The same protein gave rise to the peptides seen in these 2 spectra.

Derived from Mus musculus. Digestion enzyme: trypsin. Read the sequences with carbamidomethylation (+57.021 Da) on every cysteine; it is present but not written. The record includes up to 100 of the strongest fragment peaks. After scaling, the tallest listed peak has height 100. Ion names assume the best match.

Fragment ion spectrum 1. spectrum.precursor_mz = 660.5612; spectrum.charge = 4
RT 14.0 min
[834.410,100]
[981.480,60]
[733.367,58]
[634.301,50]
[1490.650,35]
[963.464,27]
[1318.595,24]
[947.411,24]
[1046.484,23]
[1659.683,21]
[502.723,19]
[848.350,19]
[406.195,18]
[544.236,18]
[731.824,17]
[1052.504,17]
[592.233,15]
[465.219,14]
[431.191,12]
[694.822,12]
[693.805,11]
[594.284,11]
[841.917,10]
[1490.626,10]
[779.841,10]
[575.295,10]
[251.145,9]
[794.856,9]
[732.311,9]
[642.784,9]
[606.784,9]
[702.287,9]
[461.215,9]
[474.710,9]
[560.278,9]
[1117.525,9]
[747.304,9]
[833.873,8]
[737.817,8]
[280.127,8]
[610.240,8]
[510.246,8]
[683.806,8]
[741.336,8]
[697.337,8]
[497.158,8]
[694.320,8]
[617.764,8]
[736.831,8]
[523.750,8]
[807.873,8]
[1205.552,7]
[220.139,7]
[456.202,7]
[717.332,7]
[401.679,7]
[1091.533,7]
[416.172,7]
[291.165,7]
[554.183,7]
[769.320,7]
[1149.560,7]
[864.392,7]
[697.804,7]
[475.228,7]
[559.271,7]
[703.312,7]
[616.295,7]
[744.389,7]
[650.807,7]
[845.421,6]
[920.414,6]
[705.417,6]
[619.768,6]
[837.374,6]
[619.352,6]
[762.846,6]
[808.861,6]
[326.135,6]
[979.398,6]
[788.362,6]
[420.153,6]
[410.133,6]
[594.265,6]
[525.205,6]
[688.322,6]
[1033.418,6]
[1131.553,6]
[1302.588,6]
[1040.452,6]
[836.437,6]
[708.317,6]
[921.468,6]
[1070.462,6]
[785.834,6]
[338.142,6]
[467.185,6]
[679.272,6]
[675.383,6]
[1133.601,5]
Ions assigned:
mz,ion
291.165,y3
406.195,y4
634.301,y6
733.367,y7
834.410,y8
981.480,y9
1052.504,y10
1149.560,y11
575.295,y11++
251.145,b2
610.240,b5
747.304,b6
848.350,b7
947.411,b8
1046.484,b9
523.750,b9++
1117.525,b10
559.271,b10++
1318.595,b12
717.332,b13++
1490.650,b14
616.295,y6-H2O
963.464,y9-H2O
1131.553,y11-H2O
788.362,y16-H2O++
592.233,b5-H2O
650.807,b12-H2O++
708.317,b13-H2O++
736.831,b14-H2O++
785.834,b15-NH3++
497.158,int(HDED)
Top hit: LHDEDHTVVASNN(+0.98)GPAFTVEVDGSK
Conf.: 0.85
Runners-up: LHDEDHTVVASNNGPAFTVEVDGSK at M+1, 0.05
The extra dalton could be deamidation or an isotope peak.

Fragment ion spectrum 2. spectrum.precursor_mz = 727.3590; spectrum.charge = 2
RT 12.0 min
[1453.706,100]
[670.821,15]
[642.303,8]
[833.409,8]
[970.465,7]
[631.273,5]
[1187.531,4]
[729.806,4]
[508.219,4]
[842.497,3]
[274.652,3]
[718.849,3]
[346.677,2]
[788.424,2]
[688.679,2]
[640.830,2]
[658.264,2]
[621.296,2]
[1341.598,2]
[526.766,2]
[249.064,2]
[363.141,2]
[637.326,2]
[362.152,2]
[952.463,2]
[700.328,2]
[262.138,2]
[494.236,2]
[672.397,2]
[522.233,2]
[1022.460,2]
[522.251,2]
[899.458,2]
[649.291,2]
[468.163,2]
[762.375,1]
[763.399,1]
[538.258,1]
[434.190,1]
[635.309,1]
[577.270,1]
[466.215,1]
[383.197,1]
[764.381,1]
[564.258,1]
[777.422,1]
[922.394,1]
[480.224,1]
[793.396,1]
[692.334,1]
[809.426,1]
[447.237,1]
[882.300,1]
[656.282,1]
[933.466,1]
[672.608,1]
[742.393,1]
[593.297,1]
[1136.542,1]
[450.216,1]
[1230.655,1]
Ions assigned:
mz,ion
262.138,y2
649.291,y6
762.375,y7
833.409,y8
970.465,y9
642.303,y12++
670.821,y13++
383.197,b4
621.296,b6
692.334,b7
346.677,b7++
933.466,b9
631.273,y6-H2O
952.463,y9-H2O
593.297,a6
718.849,precursor-NH3++
1453.706,precursor
635.309,int(PDTHAI)
Top hit: IGPDTHAIQAMGDK
Conf.: 0.99

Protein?
Propionyl-CoA carboxylase alpha chain, mitochondrial (Pcca, Q91ZA3).

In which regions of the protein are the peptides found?
IGPDTHAIQAMGDK (160-173), LHDEDHTVVASNNGPAFTVEVDGSK (561-585).

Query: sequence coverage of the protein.
The covered part amounts to 39 of 724 residues (5%).